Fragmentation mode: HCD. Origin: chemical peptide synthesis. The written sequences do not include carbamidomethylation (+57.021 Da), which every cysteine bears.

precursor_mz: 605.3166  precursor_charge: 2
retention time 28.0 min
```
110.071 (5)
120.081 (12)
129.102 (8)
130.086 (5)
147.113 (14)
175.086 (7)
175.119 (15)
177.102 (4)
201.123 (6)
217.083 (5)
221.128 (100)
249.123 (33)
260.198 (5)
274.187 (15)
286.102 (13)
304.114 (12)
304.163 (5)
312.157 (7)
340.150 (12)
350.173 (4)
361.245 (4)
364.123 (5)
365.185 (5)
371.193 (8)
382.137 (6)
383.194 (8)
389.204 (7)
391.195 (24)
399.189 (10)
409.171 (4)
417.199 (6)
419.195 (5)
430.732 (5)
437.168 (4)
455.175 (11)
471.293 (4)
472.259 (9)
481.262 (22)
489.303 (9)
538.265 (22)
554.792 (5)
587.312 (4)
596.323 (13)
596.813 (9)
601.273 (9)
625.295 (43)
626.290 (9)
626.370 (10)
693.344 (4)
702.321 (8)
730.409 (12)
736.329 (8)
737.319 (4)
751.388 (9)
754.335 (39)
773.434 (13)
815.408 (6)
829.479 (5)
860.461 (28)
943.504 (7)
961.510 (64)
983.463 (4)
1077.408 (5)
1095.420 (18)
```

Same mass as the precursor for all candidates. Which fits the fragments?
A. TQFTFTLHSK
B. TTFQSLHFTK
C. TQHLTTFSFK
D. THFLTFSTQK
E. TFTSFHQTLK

The answer is TFTSFHQTLK, option E.

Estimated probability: 99%
Interpreted peaks: [(147.113, "y1"), (260.198, "y2"), (361.245, "y3"), (489.303, "y4"), (626.370, "y5"), (773.434, "y6"), (860.461, "y7"), (430.732, "y7++"), (961.510, "y8"), (481.262, "y8++"), (554.792, "y9++"), (249.123, "b2"), (350.173, "b3"), (129.102, "y1-H2O"), (130.086, "y1-NH3"), (471.293, "y4-H2O"), (943.504, "y8-H2O"), (472.259, "y8-H2O++"), (419.195, "b4-H2O"), (221.128, "a2"), (110.071, "H immonium"), (120.081, "F immonium")]